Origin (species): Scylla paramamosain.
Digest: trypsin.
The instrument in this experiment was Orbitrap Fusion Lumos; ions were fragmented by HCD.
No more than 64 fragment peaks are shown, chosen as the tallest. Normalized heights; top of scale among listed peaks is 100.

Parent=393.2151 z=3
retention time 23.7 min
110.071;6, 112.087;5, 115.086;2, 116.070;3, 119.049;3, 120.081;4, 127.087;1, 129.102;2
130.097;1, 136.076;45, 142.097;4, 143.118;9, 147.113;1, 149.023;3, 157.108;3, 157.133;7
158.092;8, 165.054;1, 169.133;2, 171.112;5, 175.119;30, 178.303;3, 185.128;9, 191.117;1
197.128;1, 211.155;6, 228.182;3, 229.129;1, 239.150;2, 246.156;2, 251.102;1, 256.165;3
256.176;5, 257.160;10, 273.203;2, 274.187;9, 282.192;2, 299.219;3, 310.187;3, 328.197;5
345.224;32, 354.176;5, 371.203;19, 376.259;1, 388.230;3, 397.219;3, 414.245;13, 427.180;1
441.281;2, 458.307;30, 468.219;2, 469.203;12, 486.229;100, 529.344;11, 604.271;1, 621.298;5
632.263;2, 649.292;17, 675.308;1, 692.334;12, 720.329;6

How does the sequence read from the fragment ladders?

The 3+ precursor at m/z 393.2151 corresponds to a neutral mass of 1176.623 Da.

Reading the y ions from the C-terminus, with water plus a proton (19.018) as the start:
y1 175.119: +156.101 = R
y2 274.187: +99.068 = V
y3 345.224: +71.037 = A
y4 458.307: +113.083 = L/I
y5 529.344: +71.037 = A
What is left from the last y ion to MH+: 648.29 = a gap (residues unknown)

The b ladder begins at 1.007 (a proton) and is read from the N-terminus:
b2 256.176: +255.169 = tentatively R + V, order unknown
b3 371.203: +115.027 = D
b4 486.229: +115.026 = D
b5 649.292: +163.063 = Y
b6 720.329: +71.037 = A

That gives [255.169 Da]DDYALAVR; these steps do not settle the rest. L is written for L/I.

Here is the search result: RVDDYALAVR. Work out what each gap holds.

255.169: RV, 255.170 by calculation
The whole peptide comes to 1176.625 Da, against 1176.623 measured.

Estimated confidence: 0.99
Ions assigned: 112.09 immonium R-NH3, 120.08 b2-NH3++, 136.08 immonium Y, 143.12 AV-CO internal, 157.11 y1-H2O+, 157.13 AL-CO internal, 158.09 y1-NH3+, 171.11 AV internal, 175.12 y1+, 185.13 AL internal, 228.18 a2+, 239.15 b2-NH3+, 256.17 ALA internal, 256.18 b2+, 257.16 y2-NH3+, 274.19 y2+, 328.20 y3-NH3+, 345.22 y3+, 354.18 b3-NH3+, 371.20 b3+, 441.28 y4-NH3+, 458.31 y4+, 468.22 b4-H2O+, 469.20 b4-NH3+, 486.23 b4+, 529.34 y5+, 621.30 a5+, 632.26 b5-NH3+, 649.29 b5+, 692.33 a6+, 720.33 b6+